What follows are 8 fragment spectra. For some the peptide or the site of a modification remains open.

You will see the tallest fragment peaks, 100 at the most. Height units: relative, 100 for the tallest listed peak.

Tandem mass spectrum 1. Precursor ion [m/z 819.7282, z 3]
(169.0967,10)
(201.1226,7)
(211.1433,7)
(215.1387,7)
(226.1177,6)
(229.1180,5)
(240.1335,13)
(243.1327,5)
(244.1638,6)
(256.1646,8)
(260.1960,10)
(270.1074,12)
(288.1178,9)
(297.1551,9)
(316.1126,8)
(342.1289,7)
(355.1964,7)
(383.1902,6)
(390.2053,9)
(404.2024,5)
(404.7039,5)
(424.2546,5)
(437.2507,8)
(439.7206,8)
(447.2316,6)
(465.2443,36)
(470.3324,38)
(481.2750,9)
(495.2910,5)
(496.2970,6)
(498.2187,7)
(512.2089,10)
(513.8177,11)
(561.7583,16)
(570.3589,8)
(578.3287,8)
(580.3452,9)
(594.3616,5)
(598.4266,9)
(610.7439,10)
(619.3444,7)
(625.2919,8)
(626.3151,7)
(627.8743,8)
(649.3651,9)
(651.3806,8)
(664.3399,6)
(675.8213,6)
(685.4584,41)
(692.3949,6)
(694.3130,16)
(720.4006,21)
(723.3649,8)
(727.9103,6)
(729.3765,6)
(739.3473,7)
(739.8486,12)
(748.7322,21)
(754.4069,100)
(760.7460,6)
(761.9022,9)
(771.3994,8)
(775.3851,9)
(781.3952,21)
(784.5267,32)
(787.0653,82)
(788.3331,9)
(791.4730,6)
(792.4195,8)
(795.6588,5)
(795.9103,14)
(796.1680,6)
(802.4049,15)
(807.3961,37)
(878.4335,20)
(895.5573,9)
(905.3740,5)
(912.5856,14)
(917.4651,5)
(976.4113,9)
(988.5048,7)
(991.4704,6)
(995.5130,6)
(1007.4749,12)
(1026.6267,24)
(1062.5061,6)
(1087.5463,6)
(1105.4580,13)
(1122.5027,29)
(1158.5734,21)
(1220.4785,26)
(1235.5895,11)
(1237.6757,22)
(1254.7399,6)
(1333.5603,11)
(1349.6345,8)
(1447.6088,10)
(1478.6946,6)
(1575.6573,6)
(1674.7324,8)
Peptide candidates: {"(ac)-S(ph)REDLS(ph)IAEDLNQVSKPLLK": 0.99}
Explained intensity: 35%; Bonds covered: 11 of 19
Peaks accounted for: 260.1960 (y2+); 470.3324 (y4+); 598.4266 (y5+); 685.4584 (y6+); 784.5267 (y7+); 912.5856 (y8+); 1026.6267 (y9+); 513.8177 (y9++); 570.3589 (y10++); 1254.7399 (y11+); 627.8743 (y11++); 692.3949 (y12++); 727.9103 (y13++); 895.5573 (y8-NH3+); 512.2089 (b4-H3PO4+); 625.2919 (b5-H3PO4+); 905.3740 (b7-H3PO4+); 976.4113 (b8-H3PO4+); 1105.4580 (b9-H3PO4+); 1220.4785 (b10-H3PO4+); 610.7439 (b10-H3PO4++); 1333.5603 (b11-H3PO4+); 1447.6088 (b12-H3PO4+); 1575.6573 (b13-H3PO4+); 788.3331 (b13-H3PO4++); 1674.7324 (b14-H3PO4+); 787.0653 (precursor-H3PO4+++); 316.1126 (int AED)

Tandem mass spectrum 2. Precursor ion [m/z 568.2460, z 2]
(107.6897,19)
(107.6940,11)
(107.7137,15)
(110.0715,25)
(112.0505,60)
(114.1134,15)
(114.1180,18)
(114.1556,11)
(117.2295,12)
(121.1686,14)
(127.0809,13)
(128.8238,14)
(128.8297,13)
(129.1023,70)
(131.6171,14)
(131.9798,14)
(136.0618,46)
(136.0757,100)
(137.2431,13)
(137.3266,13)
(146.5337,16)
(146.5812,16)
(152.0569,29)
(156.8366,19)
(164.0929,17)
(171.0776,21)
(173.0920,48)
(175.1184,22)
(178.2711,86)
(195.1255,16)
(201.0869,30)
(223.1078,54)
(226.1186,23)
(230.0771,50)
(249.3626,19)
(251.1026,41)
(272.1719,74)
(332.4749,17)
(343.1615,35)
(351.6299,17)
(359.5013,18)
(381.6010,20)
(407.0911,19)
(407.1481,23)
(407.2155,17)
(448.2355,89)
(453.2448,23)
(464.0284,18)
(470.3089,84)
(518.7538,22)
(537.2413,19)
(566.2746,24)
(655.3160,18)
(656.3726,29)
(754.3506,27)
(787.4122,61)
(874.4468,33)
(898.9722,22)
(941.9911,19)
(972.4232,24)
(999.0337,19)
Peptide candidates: {"YSMSTLT(ph)PR": 0.45, "YSMS(ph)TLTPR": 0.40, "YSMST(ph)LTPR": 0.10}
Peaks accounted for under the best match: 175.1184 (y1+); 272.1719 (y2+); 566.2746 (y4+); 754.3506 (y6+); 972.4232 (y8+); 251.1026 (b2+); 656.3726 (y6-H3PO4+); 787.4122 (y7-H3PO4+); 874.4468 (y8-H3PO4+); 223.1078 (a2+); 136.0757 (immonium Y)

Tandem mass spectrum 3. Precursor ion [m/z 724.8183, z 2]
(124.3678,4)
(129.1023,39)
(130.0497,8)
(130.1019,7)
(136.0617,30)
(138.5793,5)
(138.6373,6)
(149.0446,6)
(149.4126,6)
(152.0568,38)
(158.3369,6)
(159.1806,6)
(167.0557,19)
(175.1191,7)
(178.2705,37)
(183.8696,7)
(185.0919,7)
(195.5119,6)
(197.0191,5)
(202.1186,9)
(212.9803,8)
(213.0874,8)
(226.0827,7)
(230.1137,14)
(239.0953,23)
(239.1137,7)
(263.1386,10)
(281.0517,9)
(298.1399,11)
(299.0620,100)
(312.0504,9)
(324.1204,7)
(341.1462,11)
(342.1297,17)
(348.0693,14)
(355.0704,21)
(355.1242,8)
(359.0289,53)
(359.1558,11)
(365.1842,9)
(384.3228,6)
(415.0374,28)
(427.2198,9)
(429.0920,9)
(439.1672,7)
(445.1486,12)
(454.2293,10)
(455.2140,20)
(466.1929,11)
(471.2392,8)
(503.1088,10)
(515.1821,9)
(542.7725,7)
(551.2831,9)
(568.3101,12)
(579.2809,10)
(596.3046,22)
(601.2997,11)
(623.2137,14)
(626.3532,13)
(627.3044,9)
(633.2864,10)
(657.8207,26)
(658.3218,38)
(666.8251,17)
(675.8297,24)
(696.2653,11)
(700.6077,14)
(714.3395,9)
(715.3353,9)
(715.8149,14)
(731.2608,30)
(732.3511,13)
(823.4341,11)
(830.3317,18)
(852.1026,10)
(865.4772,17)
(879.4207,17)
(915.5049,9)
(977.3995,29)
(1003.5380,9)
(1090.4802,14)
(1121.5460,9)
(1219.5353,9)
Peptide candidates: {"QTELFVTDNSS(ph)K": 0.75, "QTELFVTDNS(ph)SK": 0.20}
Peaks accounted for under the best match: 515.1821 (y4+); 731.2608 (y6+); 830.3317 (y7+); 977.3995 (y8+); 1090.4802 (y9+); 1219.5353 (y10+); 230.1137 (b2+); 359.1558 (b3+); 129.1023 (y1-H2O+); 633.2864 (y6-H3PO4+); 732.3511 (y7-H3PO4+); 879.4207 (y8-H3PO4+); 1121.5460 (y10-H3PO4+); 213.0874 (b2-NH3+); 341.1462 (b3-H2O+); 342.1297 (b3-NH3+); 454.2293 (b4-H2O+); 455.2140 (b4-NH3+); 601.2997 (b5-H2O+); 202.1186 (a2+); 675.8297 (precursor-H3PO4++); 715.8149 (precursor-H2O++)

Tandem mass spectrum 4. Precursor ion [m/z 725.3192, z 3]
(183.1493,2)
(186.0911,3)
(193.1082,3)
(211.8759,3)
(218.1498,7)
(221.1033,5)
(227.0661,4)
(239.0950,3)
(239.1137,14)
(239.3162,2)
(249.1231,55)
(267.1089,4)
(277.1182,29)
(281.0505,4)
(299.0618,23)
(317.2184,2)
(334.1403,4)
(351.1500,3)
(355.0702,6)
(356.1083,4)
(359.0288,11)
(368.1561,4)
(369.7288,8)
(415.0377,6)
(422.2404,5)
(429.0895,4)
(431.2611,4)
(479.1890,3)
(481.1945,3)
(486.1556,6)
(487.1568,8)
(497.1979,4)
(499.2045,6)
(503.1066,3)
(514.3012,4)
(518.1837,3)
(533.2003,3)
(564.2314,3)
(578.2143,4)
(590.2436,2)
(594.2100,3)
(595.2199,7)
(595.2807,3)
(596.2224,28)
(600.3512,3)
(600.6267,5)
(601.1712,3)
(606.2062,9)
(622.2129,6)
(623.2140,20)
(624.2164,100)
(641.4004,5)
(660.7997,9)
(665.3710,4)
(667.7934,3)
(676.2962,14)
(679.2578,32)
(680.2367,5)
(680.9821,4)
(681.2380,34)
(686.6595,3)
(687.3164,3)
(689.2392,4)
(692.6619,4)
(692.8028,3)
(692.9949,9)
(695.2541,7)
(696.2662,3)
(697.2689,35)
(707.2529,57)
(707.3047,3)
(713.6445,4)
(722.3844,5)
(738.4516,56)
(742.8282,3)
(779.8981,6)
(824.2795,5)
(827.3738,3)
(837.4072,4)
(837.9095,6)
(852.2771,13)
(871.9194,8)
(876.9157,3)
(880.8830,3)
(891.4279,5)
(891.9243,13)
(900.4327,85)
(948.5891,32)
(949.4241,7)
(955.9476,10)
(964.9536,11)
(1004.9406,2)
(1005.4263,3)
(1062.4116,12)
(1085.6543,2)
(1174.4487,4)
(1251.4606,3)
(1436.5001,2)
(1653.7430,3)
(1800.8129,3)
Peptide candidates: {"FEGS(ph)DDDENHPLPPLNVAK": 0.99}
Explained intensity: 38%; Bonds covered: 14 of 18
Peaks accounted for: 218.1498 (y2+); 317.2184 (y3+); 431.2611 (y4+); 641.4004 (y6+); 738.4516 (y7+); 369.7288 (y7++); 948.5891 (y9+); 1085.6543 (y10+); 600.3512 (y11++); 722.3844 (y13++); 779.8981 (y14++); 837.4072 (y15++); 949.4241 (y17++); 676.2962 (y18+++); 277.1182 (b2+); 334.1403 (b3+); 1436.5001 (b12+); 871.9194 (y16-H3PO4++); 900.4327 (y17-H3PO4++); 964.9536 (y18-H3PO4++); 1004.9406 (y18-H2O++); 518.1837 (b5-H3PO4+); 1005.4263 (b18-H2O++); 249.1231 (a2+); 692.6619 (precursor-H3PO4+++); 422.2404 (int PPLN); 692.9949 (precursor-H3PO4+++ M+1); 837.9095 (y15++ M+1)

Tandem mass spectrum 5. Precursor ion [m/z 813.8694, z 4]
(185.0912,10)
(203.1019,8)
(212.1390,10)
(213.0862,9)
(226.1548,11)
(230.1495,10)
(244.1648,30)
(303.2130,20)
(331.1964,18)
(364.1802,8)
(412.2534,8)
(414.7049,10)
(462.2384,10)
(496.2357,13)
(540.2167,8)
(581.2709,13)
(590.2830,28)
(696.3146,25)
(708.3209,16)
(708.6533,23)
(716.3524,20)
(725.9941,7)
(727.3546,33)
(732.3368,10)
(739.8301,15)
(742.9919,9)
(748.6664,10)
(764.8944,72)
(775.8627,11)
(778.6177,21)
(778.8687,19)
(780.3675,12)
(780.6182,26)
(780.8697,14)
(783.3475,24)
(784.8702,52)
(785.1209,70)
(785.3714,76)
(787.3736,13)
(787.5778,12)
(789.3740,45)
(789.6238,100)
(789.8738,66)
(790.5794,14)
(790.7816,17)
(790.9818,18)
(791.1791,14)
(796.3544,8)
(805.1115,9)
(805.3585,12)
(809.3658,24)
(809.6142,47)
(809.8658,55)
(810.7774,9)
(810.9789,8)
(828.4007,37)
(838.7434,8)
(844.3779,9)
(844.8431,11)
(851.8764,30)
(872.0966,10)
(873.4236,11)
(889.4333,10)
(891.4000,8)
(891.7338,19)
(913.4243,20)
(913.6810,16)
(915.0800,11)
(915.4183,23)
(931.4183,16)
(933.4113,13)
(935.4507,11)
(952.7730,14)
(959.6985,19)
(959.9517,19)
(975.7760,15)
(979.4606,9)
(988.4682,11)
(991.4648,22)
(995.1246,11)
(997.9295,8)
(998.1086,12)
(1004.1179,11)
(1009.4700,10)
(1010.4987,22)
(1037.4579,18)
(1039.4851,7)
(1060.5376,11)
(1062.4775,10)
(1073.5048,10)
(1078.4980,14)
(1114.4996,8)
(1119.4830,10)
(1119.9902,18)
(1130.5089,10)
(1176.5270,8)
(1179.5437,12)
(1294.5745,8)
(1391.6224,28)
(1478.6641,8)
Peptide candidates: {"KTS(ph)LASSFLDKEYHSSPDTSYTHQMSPK": 0.60, "KTSLASS(ph)FLDKEYHSSPDTSYTHQMSPK": 0.15, "KTSLAS(ph)SFLDKEYHSSPDTSYTHQMSPK": 0.15, "KT(ph)SLASSFLDKEYHSSPDTSYTHQMSPK": 0.10}
Peaks accounted for under the best match: 244.1648 (y2+); 331.1964 (y3+); 462.2384 (y4+); 727.3546 (y6+); 364.1802 (y6++); 828.4007 (y7+); 414.7049 (y7++); 991.4648 (y8+); 496.2357 (y8++); 1078.4980 (y9+); 1179.5437 (y10+); 1294.5745 (y11+); 1391.6224 (y12+); 696.3146 (y12++); 1478.6641 (y13+); 739.8301 (y13++); 783.3475 (y14++); 851.8764 (y15++); 933.4113 (y16++); 997.9295 (y17++); 708.3209 (y18+++); 1119.4830 (y19++); 891.4000 (y23+++); 915.0800 (y24+++); 952.7730 (y25+++); 230.1495 (b2+); 581.2709 (b5+); 1130.5089 (b10+); 775.8627 (b13++); 931.4183 (b16++); 1037.4579 (b18++); 226.1548 (y2-H2O+); 212.1390 (b2-H2O+); 412.2534 (b4-H3PO4+); 988.4682 (b18-H3PO4++); 789.3740 (precursor-H3PO4++++); 809.3658 (precursor-H2O++++); 809.6142 (precursor-NH3++++); 708.6533 (y18+++ M+1); 789.6238 (precursor-H3PO4++++ M+1); 789.8738 (precursor-H3PO4++++ M+2); 809.8658 (precursor-NH3++++ M+1); 891.7338 (y23+++ M+1); 915.4183 (y24+++ M+1); 1119.9902 (y19++ M+1)

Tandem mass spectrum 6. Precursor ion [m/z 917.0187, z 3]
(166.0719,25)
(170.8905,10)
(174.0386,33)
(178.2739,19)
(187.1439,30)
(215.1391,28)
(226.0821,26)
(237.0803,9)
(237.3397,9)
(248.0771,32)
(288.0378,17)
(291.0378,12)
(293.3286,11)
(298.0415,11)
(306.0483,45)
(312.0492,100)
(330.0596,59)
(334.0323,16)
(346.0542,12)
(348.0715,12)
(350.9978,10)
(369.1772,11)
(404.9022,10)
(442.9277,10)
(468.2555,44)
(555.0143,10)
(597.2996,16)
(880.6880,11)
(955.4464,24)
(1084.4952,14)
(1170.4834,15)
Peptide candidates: no confident match

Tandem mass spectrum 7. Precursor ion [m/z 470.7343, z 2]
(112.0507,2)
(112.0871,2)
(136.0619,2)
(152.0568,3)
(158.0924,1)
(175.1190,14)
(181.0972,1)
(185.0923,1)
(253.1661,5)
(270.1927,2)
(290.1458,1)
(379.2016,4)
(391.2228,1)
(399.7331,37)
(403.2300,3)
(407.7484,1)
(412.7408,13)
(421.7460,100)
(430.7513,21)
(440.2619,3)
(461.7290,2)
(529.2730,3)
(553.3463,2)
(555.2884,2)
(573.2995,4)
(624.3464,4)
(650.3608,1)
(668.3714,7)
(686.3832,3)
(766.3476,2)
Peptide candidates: {"LRTS(ph)LDR": 0.70, "LRT(ph)SLDR": 0.30}
Peaks accounted for under the best match: 175.1190 (y1+); 290.1458 (y2+); 403.2300 (y3+); 270.1927 (b2+); 766.3476 (b6+); 158.0924 (y1-NH3+); 573.2995 (y5-H3PO4+); 253.1661 (b2-NH3+); 440.2619 (b4-H3PO4+); 553.3463 (b5-H3PO4+); 668.3714 (b6-H3PO4+); 421.7460 (precursor-H3PO4++); 461.7290 (precursor-H2O++); 112.0871 (immonium R-NH3)

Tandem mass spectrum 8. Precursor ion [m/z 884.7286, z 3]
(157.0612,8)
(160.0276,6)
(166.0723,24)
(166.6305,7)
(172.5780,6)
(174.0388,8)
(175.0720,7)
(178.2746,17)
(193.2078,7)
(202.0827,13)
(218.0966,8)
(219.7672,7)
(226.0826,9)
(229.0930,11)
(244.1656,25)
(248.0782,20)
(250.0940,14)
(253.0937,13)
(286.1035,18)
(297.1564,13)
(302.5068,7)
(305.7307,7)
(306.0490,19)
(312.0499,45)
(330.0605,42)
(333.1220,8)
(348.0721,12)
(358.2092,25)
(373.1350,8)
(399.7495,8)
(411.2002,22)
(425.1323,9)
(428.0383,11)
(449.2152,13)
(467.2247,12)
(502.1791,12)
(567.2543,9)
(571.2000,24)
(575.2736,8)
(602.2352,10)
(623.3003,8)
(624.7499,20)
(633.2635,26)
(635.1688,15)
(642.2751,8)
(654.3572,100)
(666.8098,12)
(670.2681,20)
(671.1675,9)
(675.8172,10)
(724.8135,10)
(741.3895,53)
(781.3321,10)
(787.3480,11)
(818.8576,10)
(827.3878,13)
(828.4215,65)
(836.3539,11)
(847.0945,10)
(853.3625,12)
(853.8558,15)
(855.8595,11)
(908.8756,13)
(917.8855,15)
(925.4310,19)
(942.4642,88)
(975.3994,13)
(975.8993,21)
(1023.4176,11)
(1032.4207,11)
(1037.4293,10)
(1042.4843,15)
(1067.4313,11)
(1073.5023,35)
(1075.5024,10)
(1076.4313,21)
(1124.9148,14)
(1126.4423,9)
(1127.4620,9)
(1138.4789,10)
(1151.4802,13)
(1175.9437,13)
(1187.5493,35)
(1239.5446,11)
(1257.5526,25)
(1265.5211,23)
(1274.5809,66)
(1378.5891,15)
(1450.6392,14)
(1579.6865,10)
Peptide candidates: {"GGSS(ph)PVKETNNNLSNMNSSPAQNPK": 0.90}
Explained intensity: 50%; Bonds covered: 13 of 24
Peaks accounted for: 244.1656 (y2+); 358.2092 (y3+); 654.3572 (y6+); 741.3895 (y7+); 828.4215 (y8+); 942.4642 (y9+); 1073.5023 (y10+); 1187.5493 (y11+); 1274.5809 (y12+); 202.0827 (b3+); 1037.4293 (b10+); 1151.4802 (b11+); 1265.5211 (b12+); 633.2635 (b12++); 1378.5891 (b13+); 1579.6865 (b15+); 855.8595 (b16++); 925.4310 (y9-NH3+); 1257.5526 (y12-NH3+); 467.2247 (b6-H3PO4+); 624.7499 (b12-NH3++); 724.8135 (b14-NH3++); 781.3321 (b15-H2O++); 157.0612 (int SS-H2O); 175.0720 (int SS); 229.0930 (int NN); 297.1564 (int PAQ); 333.1220 (int SNM); 411.2002 (int PAQN)

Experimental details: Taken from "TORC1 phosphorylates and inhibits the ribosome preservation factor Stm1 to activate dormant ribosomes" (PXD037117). The study covers Saccharomyces cerevisiae and Homo sapiens. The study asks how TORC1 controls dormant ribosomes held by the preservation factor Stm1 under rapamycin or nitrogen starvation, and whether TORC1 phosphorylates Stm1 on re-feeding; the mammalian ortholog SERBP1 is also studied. The data come from Orbitrap Fusion Lumos.